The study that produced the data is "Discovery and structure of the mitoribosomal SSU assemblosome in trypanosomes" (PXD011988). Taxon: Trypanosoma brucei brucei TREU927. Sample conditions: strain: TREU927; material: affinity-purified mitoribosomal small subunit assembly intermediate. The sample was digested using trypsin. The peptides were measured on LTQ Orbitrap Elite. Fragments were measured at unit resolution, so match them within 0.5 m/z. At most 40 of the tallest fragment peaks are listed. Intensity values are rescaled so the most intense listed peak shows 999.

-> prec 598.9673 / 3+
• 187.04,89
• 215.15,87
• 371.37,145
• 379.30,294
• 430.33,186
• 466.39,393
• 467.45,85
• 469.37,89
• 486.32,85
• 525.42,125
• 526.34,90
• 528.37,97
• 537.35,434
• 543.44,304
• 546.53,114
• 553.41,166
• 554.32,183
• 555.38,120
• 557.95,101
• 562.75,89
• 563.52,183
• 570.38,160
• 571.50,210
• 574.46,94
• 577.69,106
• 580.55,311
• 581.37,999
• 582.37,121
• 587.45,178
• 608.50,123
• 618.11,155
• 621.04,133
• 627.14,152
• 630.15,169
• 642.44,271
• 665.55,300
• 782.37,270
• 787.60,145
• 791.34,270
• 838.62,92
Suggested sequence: DVNTLVDSLTEAASFGR
Conf.: 0.99
PTMs: none
Monoisotopic mass: 1793.8796 Da
Precursor error: +0.3 ppm
Backbone bonds with an ion: 9 of 16
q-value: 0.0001
Protein: Tyrosine decarboxylase (Tb08.26E13.360, Q57X14)
Residues: 585-601
Species: Trypanosoma brucei
Residues the ladder does not order: D1-V2, N3-T4, D7-L9, T10-E11, F15-R17
Ion assignments: y3 (379.30), y4 (466.39), y5 (537.35), y6 (608.50), y8 (838.62), y11^2 (577.69), y12^2 (627.14), y15^2 (791.34), b4 (430.33), b5 (543.44), b6 (642.44), b12^2 (630.15), b13^2 (665.55), y12-H2O^2 (618.11), b5-H2O (525.42), b12-H2O^2 (621.04), y4 iso1 (467.45)